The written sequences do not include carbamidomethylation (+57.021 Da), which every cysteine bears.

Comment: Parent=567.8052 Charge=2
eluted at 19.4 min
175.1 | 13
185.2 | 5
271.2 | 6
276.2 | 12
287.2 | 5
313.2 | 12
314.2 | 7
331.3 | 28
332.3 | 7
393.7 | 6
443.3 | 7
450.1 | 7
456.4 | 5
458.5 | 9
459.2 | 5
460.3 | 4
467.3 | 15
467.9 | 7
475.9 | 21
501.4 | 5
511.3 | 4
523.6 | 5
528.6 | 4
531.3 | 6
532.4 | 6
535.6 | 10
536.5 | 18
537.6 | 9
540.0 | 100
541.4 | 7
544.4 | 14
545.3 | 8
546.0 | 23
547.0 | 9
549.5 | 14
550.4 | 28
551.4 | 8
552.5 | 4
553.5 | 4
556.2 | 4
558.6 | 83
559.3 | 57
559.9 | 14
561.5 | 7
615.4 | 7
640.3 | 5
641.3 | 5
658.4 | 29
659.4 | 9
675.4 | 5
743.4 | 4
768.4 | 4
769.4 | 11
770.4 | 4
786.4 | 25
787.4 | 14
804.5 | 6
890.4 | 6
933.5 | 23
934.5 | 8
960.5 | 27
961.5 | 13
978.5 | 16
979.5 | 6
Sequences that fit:
1) ALFQNTERR [very strong, 99%]
Modifications: none
Formula: C48H79N17O15
Calculated monoisotopic mass: 1133.5942 Da
Error: +1.5 ppm
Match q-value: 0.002
Order not fixed by the main ion series: F3-N5, T6-E7
Ion assignments: 175.1 y1, 331.3 y2, 561.5 y4, 475.9 y7^2, 532.4 y8^2, 185.2 b2, 804.5 b7, 960.5 b8, 313.2 y2-18, 544.4 y4-17, 933.5 y7-17, 556.2 b5-18, 658.4 b6-17 or y5-17, 786.4 b7-18 or y6-17, 558.6 prec-18^2, 934.5 y7-17 13C, 961.5 b8 13C

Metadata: The sample: run type: standard; material: synthetic tryptic peptide pool. The peptide ions were fragmented by CID; the mass spectrometer was Orbitrap Fusion ETD. Fragment m/z values are accurate only to about 0.5. No biological sample was used; the peptides were synthesised.